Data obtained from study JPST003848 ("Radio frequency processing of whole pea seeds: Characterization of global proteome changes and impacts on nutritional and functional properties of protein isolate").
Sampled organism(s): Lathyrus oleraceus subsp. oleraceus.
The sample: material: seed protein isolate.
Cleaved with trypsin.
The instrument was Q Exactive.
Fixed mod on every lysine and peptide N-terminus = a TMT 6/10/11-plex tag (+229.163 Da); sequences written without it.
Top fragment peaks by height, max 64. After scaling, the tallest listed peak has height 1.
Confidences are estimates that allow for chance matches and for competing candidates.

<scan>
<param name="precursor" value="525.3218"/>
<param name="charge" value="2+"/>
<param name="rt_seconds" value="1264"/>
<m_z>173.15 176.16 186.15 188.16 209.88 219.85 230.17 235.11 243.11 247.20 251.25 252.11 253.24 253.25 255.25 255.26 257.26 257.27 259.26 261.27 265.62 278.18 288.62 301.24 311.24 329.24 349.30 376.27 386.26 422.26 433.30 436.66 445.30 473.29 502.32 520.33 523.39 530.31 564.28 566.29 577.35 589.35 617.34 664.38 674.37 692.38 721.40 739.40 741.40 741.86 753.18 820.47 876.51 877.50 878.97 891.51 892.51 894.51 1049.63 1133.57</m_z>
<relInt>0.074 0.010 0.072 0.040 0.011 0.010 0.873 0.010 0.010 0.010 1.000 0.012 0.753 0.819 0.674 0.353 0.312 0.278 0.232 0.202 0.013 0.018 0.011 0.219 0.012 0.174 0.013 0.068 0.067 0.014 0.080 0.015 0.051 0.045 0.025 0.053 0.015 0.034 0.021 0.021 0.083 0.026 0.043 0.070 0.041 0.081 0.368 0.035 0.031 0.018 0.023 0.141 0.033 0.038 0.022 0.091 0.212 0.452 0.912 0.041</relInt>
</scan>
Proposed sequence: VGSGSGK (confidence 99%)
Molecular formula: C39[13C]8H82N10[15N]2O14
Share of listed intensity explained: 34%
Cleavages seen: 6 of 6
Measured neutral mass: 1048.629 Da
Residues whose order the peaks leave open: none
Ion assignments: 230.17 [intact tag], 301.24 [a1], 329.24 [b1], 376.27 [y1], 386.26 [b2], 433.30 [y2], 445.30 [a3], 473.29 [b3], 502.32 [y3-H2O], 520.33 [y3], 530.31 [b4], 577.35 [y4], 589.35 [a5], 617.34 [b5], 664.38 [y5], 674.37 [b6], 721.40 [y6], 1049.63 [precursor]